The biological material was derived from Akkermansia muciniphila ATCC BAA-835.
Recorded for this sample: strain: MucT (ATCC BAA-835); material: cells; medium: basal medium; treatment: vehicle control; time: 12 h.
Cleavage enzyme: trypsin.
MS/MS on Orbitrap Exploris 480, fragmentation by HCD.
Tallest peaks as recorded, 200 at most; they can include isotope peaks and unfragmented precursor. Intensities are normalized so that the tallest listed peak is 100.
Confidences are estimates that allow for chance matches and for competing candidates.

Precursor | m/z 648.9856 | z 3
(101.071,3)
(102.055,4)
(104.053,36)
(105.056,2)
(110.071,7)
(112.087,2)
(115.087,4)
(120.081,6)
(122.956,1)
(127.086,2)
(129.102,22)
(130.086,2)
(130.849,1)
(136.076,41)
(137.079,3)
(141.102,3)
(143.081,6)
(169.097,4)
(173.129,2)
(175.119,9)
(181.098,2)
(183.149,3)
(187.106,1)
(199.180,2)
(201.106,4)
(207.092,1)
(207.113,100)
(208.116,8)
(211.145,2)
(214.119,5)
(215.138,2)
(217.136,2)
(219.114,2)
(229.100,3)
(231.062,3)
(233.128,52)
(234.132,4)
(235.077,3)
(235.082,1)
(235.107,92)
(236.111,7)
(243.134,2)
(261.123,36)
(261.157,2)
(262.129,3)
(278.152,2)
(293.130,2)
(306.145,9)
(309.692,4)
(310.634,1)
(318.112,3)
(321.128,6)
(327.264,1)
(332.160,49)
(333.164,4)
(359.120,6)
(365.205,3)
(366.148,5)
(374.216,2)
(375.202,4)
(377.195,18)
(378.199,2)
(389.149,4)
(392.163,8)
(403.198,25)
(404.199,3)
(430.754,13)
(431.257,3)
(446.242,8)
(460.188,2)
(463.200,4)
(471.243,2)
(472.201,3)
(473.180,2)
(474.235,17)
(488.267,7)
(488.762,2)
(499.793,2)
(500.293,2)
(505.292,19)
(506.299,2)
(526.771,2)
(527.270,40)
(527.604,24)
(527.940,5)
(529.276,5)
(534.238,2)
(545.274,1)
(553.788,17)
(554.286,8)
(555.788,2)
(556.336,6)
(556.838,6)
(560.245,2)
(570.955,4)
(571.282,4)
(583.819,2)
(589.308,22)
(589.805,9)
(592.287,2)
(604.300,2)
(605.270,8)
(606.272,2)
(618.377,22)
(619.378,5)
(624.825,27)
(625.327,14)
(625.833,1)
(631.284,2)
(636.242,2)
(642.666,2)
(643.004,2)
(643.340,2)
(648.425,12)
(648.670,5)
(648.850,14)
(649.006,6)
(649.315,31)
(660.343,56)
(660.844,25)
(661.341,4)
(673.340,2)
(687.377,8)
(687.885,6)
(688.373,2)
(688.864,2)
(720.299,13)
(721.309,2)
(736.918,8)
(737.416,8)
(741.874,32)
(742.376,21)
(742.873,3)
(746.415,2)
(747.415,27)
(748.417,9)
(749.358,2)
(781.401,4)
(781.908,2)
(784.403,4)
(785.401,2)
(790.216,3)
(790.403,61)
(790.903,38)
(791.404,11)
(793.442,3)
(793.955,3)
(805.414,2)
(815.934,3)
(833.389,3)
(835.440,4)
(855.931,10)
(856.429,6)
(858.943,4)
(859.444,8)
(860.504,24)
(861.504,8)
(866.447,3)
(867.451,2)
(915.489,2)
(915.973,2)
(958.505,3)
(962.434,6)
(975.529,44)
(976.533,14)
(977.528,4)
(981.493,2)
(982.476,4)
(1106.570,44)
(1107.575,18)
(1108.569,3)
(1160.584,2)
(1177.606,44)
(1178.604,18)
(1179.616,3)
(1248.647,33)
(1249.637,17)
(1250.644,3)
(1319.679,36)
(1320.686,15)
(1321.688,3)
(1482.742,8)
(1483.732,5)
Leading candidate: AYMPYAAAMDIEIKAMR
Estimated confidence: secure
Molecular formula: C86H137N21O24S3; Calculated monoisotopic mass: 1943.9307 Da; Bond coverage: 14 of 16; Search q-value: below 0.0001; Source protein: 3-dehydroquinate dehydratase (Amuc_1495, B2UL44); Taxon: Akkermansia muciniphila; Neutral mass: 1943.935 Da; Residues the ladder does not order: A1-Y2, A15-M16
Peak labels: 102.055 [Imm-E], 104.053 [Imm-M], 105.056 [Imm-M isotope], 112.087 [Imm-R-NH3], 115.087 [int(AA-CO)], 136.076 [Imm-Y], 137.079 [Imm-Y isotope], 143.081 [int(AA)], 175.119 [y1], 201.106 [int(MP-CO)], 207.113 [a2], 208.116 [a2 isotope], 214.119 [int(AAA)], 215.138 [int(IE-CO)], 229.100 [int(MP)], 233.128 [int(PY-CO)], 234.132 [int(PY-CO) isotope], 235.107 [b2], 236.111 [b2 isotope], 243.134 [int(IE)], 261.123 [int(PY)], 262.129 [int(PY) isotope], 306.145 [int(YAA)], 309.692 [y5(2+)], 318.112 [int(AMD)], 332.160 [int(PYA)], 333.164 [int(PYA) isotope], 365.205 [y6-H2O(2+)], 366.148 [b3], 374.216 [y6(2+)], 377.195 [y3], 378.199 [y3 isotope], 389.149 [int(AAMD)], 392.163 [int(YMP)], 403.198 [int(PYAA)], 404.199 [int(PYAA) isotope], 430.754 [y7(2+)], 431.257 [y7(2+) isotope], 463.200 [b4], 471.243 [int(DIEI)], 474.235 [int(PYAAA)], 488.267 [y8(2+)], 505.292 [y4], 506.299 [y4 isotope], 527.270 [y14(3+)], 527.604 [y14(3+) isotope], 527.940 [y14(3+) 2nd isotope], 545.274 [y9-NH3(2+)], 553.788 [y9(2+)], 554.286 [y9(2+) isotope], 589.308 [y10(2+)], 589.805 [y10(2+) isotope], 605.270 [int(PYAAAM)], 606.272 [int(PYAAAM) isotope], 618.377 [y5], 619.378 [y5 isotope], 624.825 [y11(2+)], 625.327 [y11(2+) isotope], 625.833 [y11(2+) 2nd isotope], 660.343 [y12(2+)], 660.844 [y12(2+) isotope], 661.341 [y12(2+) 2nd isotope], 741.874 [y13(2+)], 742.376 [y13(2+) isotope], 742.873 [y13(2+) 2nd isotope], 747.415 [y6], 748.417 [y6 isotope], 781.401 [y14-H2O(2+)], 781.908 [y14-H2O(2+) isotope], 790.403 [y14(2+)], 790.903 [y14(2+) isotope], 791.404 [y14(2+) 2nd isotope], 855.931 [y15(2+)], 856.429 [y15(2+) isotope], 860.504 [y7], 861.504 [y7 isotope], 958.505 [y8-NH3], 975.529 [y8], 976.533 [y8 isotope], 977.528 [y8 2nd isotope], 1106.570 [y9], 1107.575 [y9 isotope], 1108.569 [y9 2nd isotope], 1160.584 [y10-NH3], 1177.606 [y10], 1178.604 [y10 isotope], 1179.616 [y10 2nd isotope], 1248.647 [y11], 1319.679 [y12], 1320.686 [y12 isotope], 1321.688 [y12 2nd isotope], 1482.742 [y13]